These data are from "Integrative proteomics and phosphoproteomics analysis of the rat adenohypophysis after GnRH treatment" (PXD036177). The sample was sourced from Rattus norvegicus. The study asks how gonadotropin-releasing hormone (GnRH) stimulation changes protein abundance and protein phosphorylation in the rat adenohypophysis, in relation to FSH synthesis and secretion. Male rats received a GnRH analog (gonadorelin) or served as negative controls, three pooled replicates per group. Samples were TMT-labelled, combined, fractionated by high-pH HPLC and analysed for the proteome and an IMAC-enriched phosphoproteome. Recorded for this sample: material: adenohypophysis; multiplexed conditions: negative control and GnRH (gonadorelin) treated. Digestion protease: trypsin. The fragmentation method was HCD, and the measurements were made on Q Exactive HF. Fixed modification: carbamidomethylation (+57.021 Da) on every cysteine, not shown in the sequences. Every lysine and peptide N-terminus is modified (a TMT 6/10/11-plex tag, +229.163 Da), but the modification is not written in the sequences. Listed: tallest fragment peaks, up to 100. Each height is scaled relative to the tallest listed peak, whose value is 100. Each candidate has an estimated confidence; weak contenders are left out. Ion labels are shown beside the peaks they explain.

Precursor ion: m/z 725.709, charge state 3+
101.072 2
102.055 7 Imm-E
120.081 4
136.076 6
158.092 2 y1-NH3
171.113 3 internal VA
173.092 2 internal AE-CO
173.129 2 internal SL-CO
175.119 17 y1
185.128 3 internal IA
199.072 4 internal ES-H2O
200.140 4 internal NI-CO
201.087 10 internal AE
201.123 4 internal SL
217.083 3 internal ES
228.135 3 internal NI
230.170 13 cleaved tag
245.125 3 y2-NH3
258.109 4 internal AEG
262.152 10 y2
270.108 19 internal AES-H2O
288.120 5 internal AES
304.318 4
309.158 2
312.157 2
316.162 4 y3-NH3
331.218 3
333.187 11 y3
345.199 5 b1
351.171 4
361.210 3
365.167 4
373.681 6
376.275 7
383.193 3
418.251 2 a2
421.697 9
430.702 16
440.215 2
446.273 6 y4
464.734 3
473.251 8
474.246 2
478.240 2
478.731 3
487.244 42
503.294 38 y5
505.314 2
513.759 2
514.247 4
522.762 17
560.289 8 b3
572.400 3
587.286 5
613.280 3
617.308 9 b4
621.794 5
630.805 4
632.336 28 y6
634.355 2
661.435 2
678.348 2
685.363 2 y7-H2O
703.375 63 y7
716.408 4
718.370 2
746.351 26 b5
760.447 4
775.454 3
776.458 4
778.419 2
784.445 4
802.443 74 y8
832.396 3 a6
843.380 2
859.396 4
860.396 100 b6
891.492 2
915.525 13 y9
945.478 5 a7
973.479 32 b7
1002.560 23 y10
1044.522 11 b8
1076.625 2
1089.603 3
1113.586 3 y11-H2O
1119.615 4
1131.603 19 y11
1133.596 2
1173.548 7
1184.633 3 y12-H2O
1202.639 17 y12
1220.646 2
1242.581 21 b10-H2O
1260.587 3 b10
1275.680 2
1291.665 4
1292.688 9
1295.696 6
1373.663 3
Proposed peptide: DTNGENIAESLVAEGLASR (99%)
Modified residues: only the fixed ones; Molecular formula: C87[13C]4H152N25[15N]O35; Calculated monoisotopic mass: 2174.1018 Da; Backbone bonds with an ion: 17 of 18; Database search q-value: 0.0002; Protein: Staphylococcal nuclease domain-containing protein 1 (Snd1, Q66X93); Position in protein: 116-134; Taxon: Rattus norvegicus; Residues whose order the peaks leave open: T2-N3